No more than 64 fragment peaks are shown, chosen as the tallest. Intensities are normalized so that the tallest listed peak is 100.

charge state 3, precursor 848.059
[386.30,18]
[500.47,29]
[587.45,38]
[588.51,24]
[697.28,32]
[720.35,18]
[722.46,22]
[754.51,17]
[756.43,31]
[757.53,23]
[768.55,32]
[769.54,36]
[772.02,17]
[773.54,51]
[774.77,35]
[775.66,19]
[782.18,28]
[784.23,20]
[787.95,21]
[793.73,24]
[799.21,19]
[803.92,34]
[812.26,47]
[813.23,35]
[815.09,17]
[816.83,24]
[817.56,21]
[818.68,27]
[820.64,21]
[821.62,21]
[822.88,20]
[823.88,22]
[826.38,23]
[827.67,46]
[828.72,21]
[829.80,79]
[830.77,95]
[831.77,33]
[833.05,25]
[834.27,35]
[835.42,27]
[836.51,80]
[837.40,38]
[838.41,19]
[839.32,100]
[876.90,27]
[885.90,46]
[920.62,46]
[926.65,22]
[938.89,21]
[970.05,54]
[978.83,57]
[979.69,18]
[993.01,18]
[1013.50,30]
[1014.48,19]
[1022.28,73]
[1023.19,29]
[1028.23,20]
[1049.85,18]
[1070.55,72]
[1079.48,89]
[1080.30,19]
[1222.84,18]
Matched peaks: 386.30: y3, 500.47: y4, 587.45: y5, 773.54: y6, 799.21: y15++, 812.26: b17++, 834.27: y16++, 885.90: b18++, 920.62: y7, 978.83: b19++, 1022.28: b20++, 1049.85: y8
Interpretation: IVSSSHTYATGGTSSGEFWSNPNR (90%)
Modifications: none
Intensity explained: 22%
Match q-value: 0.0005
Protein's organism: Selaginella moellendorffii
Observed mass: 2541.155 Da
Order not shown by the fragments: I1-Y8, T10-G16, P22-R24

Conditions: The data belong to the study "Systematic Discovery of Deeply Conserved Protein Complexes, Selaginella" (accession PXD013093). Biological source: Selaginella moellendorffii. Conditions of this sample: run type: fraction series; material: green tissue; extract: native protein extract, size exclusion chromatography; fraction: SEC fraction 23. The digestion used trypsin. These spectra were measured on Orbitrap Fusion Lumos. Expect fragment mass errors of up to 0.5 m/z.